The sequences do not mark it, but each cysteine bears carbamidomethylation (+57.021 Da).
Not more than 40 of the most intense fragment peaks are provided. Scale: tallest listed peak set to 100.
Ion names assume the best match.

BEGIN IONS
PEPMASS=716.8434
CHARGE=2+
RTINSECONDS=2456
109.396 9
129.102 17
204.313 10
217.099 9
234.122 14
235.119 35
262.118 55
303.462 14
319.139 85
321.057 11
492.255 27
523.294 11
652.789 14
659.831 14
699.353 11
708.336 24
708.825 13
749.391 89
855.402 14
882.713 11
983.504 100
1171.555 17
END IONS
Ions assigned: 129.102 -> y1-H2O, 234.122 -> a2, 235.119 -> PH internal, 262.118 -> b2, 319.139 -> b3, 492.255 -> y8++, 523.294 -> y4, 749.391 -> y6, 983.504 -> y8, 1171.555 -> y10
Top candidate: NFGMPHPEGYRK (99%)
Modified residues: none
Molecular formula: C64H93N19O17S
Calculated mass: 1431.6718 Da
Matched intensity: 74%
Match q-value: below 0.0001
Source protein: Acetyl-coenzyme A carboxylase carboxyl transferase subunit alpha (accA, A0ABM5LZV7)
Residues: 127-138
Organism: Bacillus atrophaeus
Measured neutral mass: 1431.672 Da

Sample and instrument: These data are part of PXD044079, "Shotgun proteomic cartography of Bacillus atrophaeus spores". Material from Bacillus atrophaeus ATCC 9372 was analysed. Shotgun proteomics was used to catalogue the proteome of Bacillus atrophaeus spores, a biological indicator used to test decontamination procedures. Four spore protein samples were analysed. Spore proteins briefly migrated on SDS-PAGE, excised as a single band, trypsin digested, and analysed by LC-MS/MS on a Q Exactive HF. The sample: strain: ATCC 9372; material: spores; extract: SDS-PAGE single band, trypsin digest. The protease used was trypsin. Tandem mass spectra were obtained on Q Exactive HF.